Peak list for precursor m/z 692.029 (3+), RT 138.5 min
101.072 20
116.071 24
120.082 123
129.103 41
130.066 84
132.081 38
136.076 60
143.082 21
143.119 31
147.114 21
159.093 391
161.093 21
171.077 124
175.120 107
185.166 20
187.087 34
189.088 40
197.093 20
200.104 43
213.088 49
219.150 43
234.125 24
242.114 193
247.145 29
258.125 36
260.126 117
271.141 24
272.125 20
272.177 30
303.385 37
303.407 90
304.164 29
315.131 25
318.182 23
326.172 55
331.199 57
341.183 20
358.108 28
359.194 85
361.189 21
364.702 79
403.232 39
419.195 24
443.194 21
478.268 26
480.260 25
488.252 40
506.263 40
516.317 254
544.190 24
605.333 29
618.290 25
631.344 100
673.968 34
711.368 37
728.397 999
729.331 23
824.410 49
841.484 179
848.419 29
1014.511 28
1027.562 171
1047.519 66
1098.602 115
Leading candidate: STAVFVGDAQAWIPDLVER
ID confidence: 99%
Formula: C94H144N24O29 | Share of listed intensity explained: 82% | Cleavages seen: 15 of 18 | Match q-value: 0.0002
Peak identities: 101.07 (Q immonium); 120.08 (F immonium); 159.09 (W immonium); 161.09 (a2); 171.08 (b2-H2O); 175.12 (y1); 189.09 (b2); 200.10 (internal AQ); 213.09 (internal PD); 219.15 (internal VF-CO); 242.11 (b3-H2O); 247.15 (internal VF); 258.13 (internal AW); 260.13 (b3); 271.14 (internal AQA); 272.13 (internal VGD); 304.16 (y2); 315.13 (internal DAQ); 318.18 (internal AVF); 326.17 (internal IPD); 331.20 (a4); 341.18 (b4-H2O); 359.19 (b4); 364.70 (y6++); 403.23 (y3); 419.20 (internal FVGD); 478.27 (a5); 488.25 (b5-H2O); 506.26 (b5); 516.32 (y4); 605.33 (b6); 631.34 (y5); 711.37 (y6-NH3); 728.40 (y6); 841.48 (y7); 848.42 (b9); 1027.56 (y8); 1047.52 (b11); 1098.60 (y9)

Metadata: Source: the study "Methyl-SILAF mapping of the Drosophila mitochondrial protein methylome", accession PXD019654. Organism: Drosophila melanogaster. Protein digestion was performed with trypsin. The technique used to fragment the peptides was HCD.